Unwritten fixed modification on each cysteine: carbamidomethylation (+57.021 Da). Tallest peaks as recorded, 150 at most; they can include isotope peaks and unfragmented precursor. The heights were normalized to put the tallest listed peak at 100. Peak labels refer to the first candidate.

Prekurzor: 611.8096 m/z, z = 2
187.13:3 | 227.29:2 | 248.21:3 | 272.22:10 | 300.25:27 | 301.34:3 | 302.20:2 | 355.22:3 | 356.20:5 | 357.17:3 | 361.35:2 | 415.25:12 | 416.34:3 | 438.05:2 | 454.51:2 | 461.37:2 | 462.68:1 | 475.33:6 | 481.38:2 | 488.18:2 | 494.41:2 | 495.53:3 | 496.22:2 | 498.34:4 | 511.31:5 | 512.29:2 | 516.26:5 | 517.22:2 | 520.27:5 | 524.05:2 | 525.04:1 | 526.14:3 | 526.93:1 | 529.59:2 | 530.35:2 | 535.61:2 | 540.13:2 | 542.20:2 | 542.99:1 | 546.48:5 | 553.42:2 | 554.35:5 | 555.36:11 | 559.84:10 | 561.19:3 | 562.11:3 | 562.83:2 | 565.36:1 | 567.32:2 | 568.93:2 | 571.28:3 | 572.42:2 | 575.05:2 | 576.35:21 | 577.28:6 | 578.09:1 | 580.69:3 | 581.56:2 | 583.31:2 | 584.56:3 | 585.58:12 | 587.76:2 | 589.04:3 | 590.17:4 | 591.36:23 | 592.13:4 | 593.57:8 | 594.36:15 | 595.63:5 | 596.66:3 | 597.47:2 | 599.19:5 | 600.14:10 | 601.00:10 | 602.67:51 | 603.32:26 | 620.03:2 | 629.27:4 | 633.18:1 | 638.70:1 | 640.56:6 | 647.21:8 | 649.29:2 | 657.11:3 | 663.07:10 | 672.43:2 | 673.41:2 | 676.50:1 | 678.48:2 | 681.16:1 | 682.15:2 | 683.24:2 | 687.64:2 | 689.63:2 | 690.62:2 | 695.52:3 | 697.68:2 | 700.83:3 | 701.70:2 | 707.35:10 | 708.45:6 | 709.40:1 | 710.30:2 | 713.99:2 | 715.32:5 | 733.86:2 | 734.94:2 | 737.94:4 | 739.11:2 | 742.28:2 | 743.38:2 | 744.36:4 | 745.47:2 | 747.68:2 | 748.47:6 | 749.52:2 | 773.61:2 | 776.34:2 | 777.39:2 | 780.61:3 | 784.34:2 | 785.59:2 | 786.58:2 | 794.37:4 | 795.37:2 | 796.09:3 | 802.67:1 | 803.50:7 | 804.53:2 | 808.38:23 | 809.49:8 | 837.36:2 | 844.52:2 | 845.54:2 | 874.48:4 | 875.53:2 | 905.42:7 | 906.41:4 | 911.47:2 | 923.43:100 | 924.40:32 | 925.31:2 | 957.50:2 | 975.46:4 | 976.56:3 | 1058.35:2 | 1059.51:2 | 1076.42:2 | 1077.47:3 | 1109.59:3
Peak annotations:
248.21 y2
475.33 y4
576.35 y5
707.35 y6
808.38 y7
923.43 y8
1109.59 y9
555.36 y9 2+
300.25 b2
415.25 b3
516.26 b4
647.21 b5
975.46 b8
1076.42 b9
905.42 y8-H2O
629.27 b5-H2O
272.22 a2
602.67 parent-H2O 2+
416.34 b3 isotope
517.22 b4 isotope
577.28 y5 isotope
708.45 y6 isotope
809.49 y7 isotope
924.40 y8 isotope
976.56 b8 isotope
Top candidate: LWDTMTNITK
Match probability: 99%
Elemental formula: C54H87N13O17S; Calculated monoisotopic mass: 1221.6064 Da; Share of listed intensity explained: 47%; Precursor neutral mass: 1221.605 Da; Order not fixed by the main ion series: N7-I8

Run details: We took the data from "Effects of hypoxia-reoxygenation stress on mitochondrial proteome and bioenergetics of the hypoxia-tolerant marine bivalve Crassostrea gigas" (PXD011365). The sample originates from Magallana gigas. Experimental condition: material: gill mitochondria; extract: phosphoprotein-enriched mitochondrial proteins. Digestion protease: trypsin. MS2 resolution: low (0.5 m/z tolerance).